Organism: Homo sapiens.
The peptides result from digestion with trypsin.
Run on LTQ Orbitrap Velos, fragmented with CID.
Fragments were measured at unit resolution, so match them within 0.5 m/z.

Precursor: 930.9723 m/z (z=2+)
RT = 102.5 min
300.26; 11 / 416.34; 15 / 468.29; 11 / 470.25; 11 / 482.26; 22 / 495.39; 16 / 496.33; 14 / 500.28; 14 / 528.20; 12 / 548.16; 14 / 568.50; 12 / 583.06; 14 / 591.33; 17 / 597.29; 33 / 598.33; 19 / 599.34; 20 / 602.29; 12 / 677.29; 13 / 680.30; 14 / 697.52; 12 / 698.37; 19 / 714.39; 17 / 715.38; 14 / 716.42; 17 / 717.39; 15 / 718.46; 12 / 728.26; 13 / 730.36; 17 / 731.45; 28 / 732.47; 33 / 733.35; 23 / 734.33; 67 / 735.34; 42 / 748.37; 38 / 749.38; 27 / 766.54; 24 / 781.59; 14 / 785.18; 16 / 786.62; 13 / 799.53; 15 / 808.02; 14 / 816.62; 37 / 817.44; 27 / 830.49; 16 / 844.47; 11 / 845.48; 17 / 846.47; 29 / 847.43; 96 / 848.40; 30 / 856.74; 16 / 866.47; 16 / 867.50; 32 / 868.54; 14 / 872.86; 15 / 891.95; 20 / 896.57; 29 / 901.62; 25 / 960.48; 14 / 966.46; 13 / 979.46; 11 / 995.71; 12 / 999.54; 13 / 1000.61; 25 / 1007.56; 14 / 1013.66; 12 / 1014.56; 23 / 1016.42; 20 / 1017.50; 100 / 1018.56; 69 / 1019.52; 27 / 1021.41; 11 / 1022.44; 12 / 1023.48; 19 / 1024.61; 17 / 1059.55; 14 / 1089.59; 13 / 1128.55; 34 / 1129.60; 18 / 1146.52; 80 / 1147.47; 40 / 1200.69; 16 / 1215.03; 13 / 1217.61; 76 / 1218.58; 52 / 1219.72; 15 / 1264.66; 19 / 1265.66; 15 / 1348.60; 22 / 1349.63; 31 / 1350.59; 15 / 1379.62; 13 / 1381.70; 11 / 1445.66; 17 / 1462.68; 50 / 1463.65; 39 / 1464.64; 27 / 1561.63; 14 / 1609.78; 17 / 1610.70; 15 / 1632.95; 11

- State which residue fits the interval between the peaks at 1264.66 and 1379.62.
  Subtraction gives 114.96, which matches the residue mass of aspartate (D) (115.03).

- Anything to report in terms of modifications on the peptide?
  Yes, it carries a SILAC label on K17.

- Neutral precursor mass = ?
  Using (m/z − 1.00728) × 2, the mass is 1859.930 Da.

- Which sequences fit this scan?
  {"VEAVNMAEGIIHDTETK[Label:2H(4)]": 0.99}

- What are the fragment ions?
  - y(4), 482.26
- y(5), 597.29
- y(6), 734.33
- y(7), 847.43
- y(8), 960.48
- y(9), 1017.50
- y(10), 1146.52
- y(11), 1217.61
- y(12), 1348.60
- y(13), 1462.68
- y(14), 1561.63
- y(14)^2+, 781.59
- b(3), 300.26
- b(8), 844.47
- b(10), 1014.56
- b(12), 1264.66
- b(13), 1379.62
- b(15), 1609.78
- y(9)-18, 999.54
- y(13)-17, 1445.66
- b(7)-17, 698.37
- y(7) isotope, 848.40
- y(9) isotope, 1018.56
- y(10) isotope, 1147.47
- y(11) isotope, 1218.58
- b(12) isotope, 1265.66
- y(13) isotope, 1463.65
- b(15) isotope, 1610.70

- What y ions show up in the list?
  y4, y5, y6, y7, y8, y9, y10, y11, y12, y13 and y14.

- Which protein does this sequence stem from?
  Stress-70 protein, mitochondrial (HSPA9, P38646), residues 579 to 595.

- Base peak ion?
  m/z 1017.50 is labelled y(9), which refers to the last 9 residues (GIIHDTETK), charge 1+.

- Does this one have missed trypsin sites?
  No.